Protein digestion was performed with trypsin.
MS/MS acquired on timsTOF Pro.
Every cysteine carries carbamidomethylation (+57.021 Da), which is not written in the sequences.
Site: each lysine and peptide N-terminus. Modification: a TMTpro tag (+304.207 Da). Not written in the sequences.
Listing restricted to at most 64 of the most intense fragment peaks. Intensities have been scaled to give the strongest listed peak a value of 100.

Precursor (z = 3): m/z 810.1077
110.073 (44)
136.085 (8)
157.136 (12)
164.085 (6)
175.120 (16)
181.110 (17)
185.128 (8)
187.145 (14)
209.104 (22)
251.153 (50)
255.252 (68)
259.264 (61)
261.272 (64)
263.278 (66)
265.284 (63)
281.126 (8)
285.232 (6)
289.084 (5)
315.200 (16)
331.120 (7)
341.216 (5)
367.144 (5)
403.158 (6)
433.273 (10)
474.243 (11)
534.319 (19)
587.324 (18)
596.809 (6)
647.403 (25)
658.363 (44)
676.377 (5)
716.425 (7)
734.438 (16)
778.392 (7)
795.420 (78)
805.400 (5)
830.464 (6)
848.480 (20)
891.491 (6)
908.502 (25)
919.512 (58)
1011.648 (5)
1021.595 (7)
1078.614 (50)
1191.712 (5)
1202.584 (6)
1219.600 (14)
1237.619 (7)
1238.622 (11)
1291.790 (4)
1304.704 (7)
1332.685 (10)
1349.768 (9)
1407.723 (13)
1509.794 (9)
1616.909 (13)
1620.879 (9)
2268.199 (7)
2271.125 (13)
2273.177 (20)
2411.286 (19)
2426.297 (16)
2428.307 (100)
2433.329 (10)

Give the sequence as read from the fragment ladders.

The neutral mass calculated from the precursor m/z 810.1077 and charge 3+ is 2427.301 Da.

y ladder, starting at 19.018 for water plus a proton, read from the C-terminus:
y1 175.120: +156.102 = R
y? 474.243: +299.123 = an unassigned stretch
y? 587.324: +113.081 = L/I
y? 658.363: +71.039 = A
y? 795.420: +137.057 = H
y? 908.502: +113.082 = L/I
y? 1021.595: +113.093 = L/I
y? 1078.614: +57.019 = G
y? 1349.768: +271.154 = an unassigned stretch
y? 1509.794: +160.026 = C(+57.02)
From the final y ion to the whole peptide (MH+): 918.51 = an unassigned stretch

b fragments, read from the N-terminus, starting with one proton (1.007):
b1 433.273: +432.266 = Q with the terminal +304.21
b2 534.319: +101.046 = T
b3 647.403: +113.084 = L/I
b4 734.438: +87.035 = S
b5 848.480: +114.042 = N
b6 919.512: +71.032 = A
b? 1237.619: +318.107 = an unassigned stretch
b? 1407.723: +170.104 = possibly A + V, or G + L/I (order not shown)

Joining the ladders at b 1237.619 and y 1349.768: 158.07 = possibly A + S, or G + T (order not shown)
Joining the ladders at b 1237.619 and y 1078.614: 113.08 = L/I

These singly charged ions give only part of the sequence: QTLSNAC{158.07}LGLLHAL{299.123}R. Each L may be isoleucine.

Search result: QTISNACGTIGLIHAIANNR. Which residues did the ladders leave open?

GT accounts for the 158.07 gap (calc. 158.069).
ANN accounts for the 299.123 gap (calc. 299.123).
Calculated mass 2427.298 Da; observed 2427.301 Da.

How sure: secure, 99%
Peak identities: 175.120 y1, 474.243 y4, 587.324 y5, 658.363 y6, 795.420 y7, 908.502 y8, 1021.595 y9, 1078.614 y10, 1349.768 y13, 1509.794 y14, 433.273 b1, 534.319 b2, 647.403 b3, 734.438 b4, 848.480 b5, 919.512 b6, 1237.619 b9, 1407.723 b11, 778.392 y7-NH3, 891.491 y8-NH3, 716.425 b4-H2O, 830.464 b5-H2O, 1219.600 b9-H2O, 1332.685 b10-H2O, 2428.307 parent, 181.110 internal HA-CO, 185.128 internal AI, 209.104 internal HA, 110.073 immonium H